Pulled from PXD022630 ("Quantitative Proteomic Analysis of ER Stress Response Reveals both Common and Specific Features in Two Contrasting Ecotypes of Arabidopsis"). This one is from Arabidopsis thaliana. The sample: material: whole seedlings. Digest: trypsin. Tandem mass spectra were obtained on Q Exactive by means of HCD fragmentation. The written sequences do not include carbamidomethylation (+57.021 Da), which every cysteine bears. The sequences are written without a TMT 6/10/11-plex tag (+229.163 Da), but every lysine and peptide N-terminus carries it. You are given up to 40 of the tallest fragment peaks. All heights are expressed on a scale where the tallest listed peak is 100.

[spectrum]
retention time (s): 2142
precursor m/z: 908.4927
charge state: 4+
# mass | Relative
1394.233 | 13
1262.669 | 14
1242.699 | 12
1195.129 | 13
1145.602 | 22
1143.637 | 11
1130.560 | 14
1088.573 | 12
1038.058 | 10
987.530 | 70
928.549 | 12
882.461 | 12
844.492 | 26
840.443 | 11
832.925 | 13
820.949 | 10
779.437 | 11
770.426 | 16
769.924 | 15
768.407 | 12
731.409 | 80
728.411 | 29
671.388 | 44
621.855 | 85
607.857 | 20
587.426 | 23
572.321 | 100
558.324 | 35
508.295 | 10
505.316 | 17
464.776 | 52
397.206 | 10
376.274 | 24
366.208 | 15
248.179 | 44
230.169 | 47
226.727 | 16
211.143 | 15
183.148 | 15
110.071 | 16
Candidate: unassigned
Measured neutral mass: 3629.942 Da